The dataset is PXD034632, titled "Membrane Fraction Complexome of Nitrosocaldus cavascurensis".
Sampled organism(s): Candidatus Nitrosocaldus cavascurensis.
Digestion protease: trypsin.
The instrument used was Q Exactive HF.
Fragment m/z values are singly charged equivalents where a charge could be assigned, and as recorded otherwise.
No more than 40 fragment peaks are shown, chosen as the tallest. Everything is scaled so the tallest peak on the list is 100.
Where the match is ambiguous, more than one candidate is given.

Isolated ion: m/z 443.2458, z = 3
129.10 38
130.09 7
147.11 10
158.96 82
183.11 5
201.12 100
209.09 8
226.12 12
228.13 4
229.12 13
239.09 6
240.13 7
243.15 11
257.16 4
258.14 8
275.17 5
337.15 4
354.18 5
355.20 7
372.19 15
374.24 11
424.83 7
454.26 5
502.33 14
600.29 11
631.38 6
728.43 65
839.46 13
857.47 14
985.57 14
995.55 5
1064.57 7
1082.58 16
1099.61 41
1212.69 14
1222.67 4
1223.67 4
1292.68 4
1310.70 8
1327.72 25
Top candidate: DLNKEPEKVQK (very high)
Mods: none
Precursor error: +0.9 ppm
Intensity explained: 75%
Bond coverage: 10 of 10
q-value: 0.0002
Protein match: Phosphate/phosphite/phosphonate ABC transporter, periplasmic binding protein (NCAV_0018, A0A2K5ANJ4)
Taxon: Candidatus Nitrosocaldus
Neutral mass: 1326.716 Da
Order not shown by the fragments: none
Interpreted peaks: 147.11 -> y(1), 275.17 -> y(2), 374.24 -> y(3), 502.33 -> y(4), 631.38 -> y(5), 728.43 -> y(6), 857.47 -> y(7), 985.57 -> y(8), 1099.61 -> y(9), 1212.69 -> y(10), 229.12 -> b(2), 600.29 -> b(5), 129.10 -> y(1)-H2O, 130.09 -> y(1)-NH3, 257.16 -> y(2)-H2O, 258.14 -> y(2)-NH3, 839.46 -> y(7)-H2O, 1082.58 -> y(9)-NH3, 201.12 -> a(2), 1327.72 -> precursor, 228.13 -> int(LN), 243.15 -> int(NK), 354.18 -> int(NKE-H2O), 355.20 -> int(KEP), 372.19 -> int(NKE), 454.26 -> int(PEKV)